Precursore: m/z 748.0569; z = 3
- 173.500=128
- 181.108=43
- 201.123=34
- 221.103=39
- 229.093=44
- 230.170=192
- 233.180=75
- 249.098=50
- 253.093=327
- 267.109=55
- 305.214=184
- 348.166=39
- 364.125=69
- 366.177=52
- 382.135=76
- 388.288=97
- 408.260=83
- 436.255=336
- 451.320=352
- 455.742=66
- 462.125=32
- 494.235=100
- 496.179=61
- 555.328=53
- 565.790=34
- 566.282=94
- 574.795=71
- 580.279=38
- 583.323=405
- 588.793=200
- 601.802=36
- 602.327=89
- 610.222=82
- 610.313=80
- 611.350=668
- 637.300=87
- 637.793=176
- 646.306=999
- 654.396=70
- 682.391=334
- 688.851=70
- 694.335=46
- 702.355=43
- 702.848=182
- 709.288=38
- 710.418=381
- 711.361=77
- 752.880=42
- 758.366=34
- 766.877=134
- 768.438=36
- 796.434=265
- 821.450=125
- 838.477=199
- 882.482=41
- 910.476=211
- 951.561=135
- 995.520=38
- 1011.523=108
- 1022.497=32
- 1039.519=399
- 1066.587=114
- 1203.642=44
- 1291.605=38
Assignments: 451.320 [y1]; 611.350 [y2]; 710.418 [y3]; 838.477 [y4]; 951.561 [y5]; 1066.587 [y6]; 1203.642 [y7]; 602.327 [y7++]; 436.255 [b1]; 583.323 [b2]; 682.391 [b3]; 796.434 [b4]; 910.476 [b5]; 1039.519 [b6]; 588.793 [b7++]; 1291.605 [b8]; 646.306 [b8++]; 702.848 [b9++]; 766.877 [b10++]; 821.450 [y4-NH3]; 1022.497 [b6-NH3]; 580.279 [b7-NH3++]; 637.300 [b8-H2O++]; 637.793 [b8-NH3++]; 694.335 [b9-NH3++]; 758.366 [b10-NH3++]; 408.260 [a1]; 555.328 [a2]; 654.396 [a3]; 768.438 [a4]; 882.482 [a5]; 1011.523 [a6]; 229.093 [NN internal]; 249.098 [EH-H2O internal]; 253.093 [HD internal]; 267.109 [EH internal]; 364.125 [EHD-H2O internal]; 366.177 [HDL internal]; 382.135 [EHD internal]; 494.235 [HDLQ internal]; 496.179 [NEHD internal]; 305.214 [intact tag]
Leading candidate: (+304.21)-MFVNNEHDLQVC(+57.02)K(+304.21) - 0.99
Molecular formula: C85[13C]14H158N22[15N]4O28S2; Precursor mass error: -1.9 ppm; Share of listed intensity explained: 84%; Cleavages seen: 12 of 12; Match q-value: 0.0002; Protein match: AP2-associated protein kinase 1 (Aak1, P0C1X8); Residues: 76-88; Taxon: Rattus norvegicus; Neutral mass: 2241.149 Da; Order taken from the database: none

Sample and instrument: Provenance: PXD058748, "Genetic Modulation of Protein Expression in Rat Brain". The sample was prepared from Rattus norvegicus. Sample conditions: material: whole brain. Proteins were proteolysed with trypsin. Fragmentation by HCD; spectra measured on Orbitrap Fusion.